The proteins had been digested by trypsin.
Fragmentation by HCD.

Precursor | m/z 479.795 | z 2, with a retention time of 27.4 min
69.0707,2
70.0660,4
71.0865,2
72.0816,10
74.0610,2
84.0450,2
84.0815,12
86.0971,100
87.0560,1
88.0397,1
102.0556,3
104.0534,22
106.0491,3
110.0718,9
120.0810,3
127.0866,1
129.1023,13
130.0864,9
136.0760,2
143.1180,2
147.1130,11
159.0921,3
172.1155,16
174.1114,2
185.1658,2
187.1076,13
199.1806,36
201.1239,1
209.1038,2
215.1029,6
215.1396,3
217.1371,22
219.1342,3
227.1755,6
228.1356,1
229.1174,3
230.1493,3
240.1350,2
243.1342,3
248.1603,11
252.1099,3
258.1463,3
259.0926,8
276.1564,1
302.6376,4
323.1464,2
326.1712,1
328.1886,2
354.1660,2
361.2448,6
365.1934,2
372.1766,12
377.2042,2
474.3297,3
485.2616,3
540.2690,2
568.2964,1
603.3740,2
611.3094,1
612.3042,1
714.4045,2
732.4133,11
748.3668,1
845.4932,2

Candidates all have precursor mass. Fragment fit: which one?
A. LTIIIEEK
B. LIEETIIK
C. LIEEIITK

Answer: C
Matched ions (b and y): 4 for A, 7 for B and 9 for C.

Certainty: 99%
Peaks accounted for: 74.0610: imm T, 84.0450: imm E-18, 84.0815: imm K-17, 86.0971: imm L/I, 102.0556: imm E, 129.1023: y1-18, 130.0864: y1-17, 147.1130: y1, 199.1806: a2, 215.1396: internal IT, 227.1755: b2, 230.1493: y2-18, 243.1342: internal IE, 248.1603: y2, 259.0926: internal EE, 354.1660: internal IEE-18, 361.2448: y3, 372.1766: internal IEE, 474.3297: y4, 485.2616: b4, 603.3740: y5, 714.4045: y6-18, 732.4133: y6, 845.4932: y7